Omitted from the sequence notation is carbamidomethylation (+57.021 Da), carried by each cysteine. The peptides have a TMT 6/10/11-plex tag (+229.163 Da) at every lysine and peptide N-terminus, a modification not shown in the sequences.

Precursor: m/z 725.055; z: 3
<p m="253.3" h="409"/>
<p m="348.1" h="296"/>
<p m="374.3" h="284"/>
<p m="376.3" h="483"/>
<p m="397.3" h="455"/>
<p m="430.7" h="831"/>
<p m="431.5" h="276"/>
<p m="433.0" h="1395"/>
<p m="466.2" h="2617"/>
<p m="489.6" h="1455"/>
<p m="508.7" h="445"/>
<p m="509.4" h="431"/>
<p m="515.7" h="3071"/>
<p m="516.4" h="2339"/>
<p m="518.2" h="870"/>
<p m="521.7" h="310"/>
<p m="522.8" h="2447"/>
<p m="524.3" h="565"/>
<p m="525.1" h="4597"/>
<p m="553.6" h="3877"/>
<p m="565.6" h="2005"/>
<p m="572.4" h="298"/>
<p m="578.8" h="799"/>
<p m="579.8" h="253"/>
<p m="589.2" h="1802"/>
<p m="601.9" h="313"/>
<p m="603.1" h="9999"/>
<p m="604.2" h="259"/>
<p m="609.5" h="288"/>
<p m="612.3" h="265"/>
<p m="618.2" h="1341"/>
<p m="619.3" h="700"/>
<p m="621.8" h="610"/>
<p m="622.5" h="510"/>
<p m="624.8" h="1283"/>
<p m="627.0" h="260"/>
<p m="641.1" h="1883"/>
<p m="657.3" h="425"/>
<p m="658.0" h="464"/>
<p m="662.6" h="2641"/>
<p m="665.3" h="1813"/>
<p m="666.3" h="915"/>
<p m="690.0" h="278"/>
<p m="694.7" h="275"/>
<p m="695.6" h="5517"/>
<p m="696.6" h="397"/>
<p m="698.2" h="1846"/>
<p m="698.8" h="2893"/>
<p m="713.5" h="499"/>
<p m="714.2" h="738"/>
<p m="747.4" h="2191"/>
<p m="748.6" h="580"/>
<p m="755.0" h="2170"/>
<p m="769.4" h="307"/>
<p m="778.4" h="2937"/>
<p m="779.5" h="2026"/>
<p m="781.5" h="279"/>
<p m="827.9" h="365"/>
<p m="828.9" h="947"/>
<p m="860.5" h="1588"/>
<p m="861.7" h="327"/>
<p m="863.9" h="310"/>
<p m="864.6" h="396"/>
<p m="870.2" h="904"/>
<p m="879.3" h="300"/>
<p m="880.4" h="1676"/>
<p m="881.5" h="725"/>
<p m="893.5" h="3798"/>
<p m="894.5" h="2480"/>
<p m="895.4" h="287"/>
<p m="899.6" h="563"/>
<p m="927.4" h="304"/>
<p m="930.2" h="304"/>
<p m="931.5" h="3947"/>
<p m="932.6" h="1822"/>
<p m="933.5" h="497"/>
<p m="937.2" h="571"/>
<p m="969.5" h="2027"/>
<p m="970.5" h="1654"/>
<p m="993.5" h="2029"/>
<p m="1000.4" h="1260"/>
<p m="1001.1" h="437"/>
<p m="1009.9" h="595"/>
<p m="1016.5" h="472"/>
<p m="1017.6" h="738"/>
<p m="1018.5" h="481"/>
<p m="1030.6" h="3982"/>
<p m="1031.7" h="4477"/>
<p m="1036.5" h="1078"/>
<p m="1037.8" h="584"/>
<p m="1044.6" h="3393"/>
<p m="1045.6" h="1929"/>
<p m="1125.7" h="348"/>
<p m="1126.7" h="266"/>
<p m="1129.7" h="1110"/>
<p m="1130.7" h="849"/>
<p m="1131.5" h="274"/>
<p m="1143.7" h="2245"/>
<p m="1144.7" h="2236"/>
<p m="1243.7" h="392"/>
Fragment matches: 430.7: b5^2+, 515.7: y8^2+, 518.2: y4, 522.8: b7^2+, 565.6: y9^2+, 572.4: b8^2+, 618.2: b3, 619.3: b3 13C, 621.8: y10^2+, 641.1: b9^2+, 665.3: y5, 666.3: y5 13C, 698.8: b10^2+, 747.4: b4, 755.0: b11^2+, 778.4: y6, 828.9: b12^2+, 860.5: b5, 870.2: b13-H2O^2+, 893.5: y7, 894.5: y7 13C, 931.5: b6, 932.6: b6 13C, 1000.4: b15^2+, 1030.6: y8, 1044.6: b7, 1045.6: b7 13C, 1129.7: y9, 1130.7: y9 13C, 1143.7: b8
Plausible peptides:
- ICDELALVHDLFTIER, probability 0.99
Elemental formula: C94[13C]4H158N23[15N]O29S
Calculated mass: 2172.1452 Da
Explained intensity: 43%
Bonds covered: 11 of 15
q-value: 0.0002
Species: Paratrimastix pyriformis
Precursor neutral mass: 2172.143 Da

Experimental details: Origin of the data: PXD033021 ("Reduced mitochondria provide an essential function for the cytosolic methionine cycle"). Origin (species): Paratrimastix pyriformis. Proteins were digested with trypsin. MS2 spectra: CID, acquired on Orbitrap Fusion. Expect fragment mass errors of up to 0.5 m/z.